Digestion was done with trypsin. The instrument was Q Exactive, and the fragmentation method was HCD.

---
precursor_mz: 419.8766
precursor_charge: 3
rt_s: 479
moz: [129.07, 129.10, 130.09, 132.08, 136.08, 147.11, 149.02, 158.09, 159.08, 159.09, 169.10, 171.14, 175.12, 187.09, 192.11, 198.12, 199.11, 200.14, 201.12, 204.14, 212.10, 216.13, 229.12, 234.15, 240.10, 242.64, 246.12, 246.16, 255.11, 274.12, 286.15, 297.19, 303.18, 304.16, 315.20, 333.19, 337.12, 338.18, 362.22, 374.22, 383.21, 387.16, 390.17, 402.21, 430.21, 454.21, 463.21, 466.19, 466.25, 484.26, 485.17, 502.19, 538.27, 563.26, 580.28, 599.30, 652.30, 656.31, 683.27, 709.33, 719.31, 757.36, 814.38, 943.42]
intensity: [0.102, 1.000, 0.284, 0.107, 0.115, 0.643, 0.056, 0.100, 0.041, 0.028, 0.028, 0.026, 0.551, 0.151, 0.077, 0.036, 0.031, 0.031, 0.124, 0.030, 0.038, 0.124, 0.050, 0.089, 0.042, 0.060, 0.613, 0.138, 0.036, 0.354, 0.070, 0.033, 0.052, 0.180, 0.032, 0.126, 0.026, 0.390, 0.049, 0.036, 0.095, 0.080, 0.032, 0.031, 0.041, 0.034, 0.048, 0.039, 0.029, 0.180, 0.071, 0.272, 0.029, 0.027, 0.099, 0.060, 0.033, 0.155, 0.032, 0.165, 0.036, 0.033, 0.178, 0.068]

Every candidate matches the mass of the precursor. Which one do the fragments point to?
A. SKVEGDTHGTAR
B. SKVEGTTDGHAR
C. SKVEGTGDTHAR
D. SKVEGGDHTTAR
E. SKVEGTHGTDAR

Answer: C
b and y ions with a match: 7 for A, 10 for B, 13 for C, 7 for D and 8 for E.

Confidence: secure, 99%
Marked peaks:
175.12: y1
484.26: y4
814.38: y8
656.31: y6
246.16: y2
216.13: b2
158.09: y1-17
383.21: y3
192.11: y3^2
943.42: y9
242.64: y4^2
599.30: y5
463.21: y9-18^2
198.12: b2-18
757.36: y7
297.19: b3-18
315.20: b3
199.11: b2-17
466.25: y4-18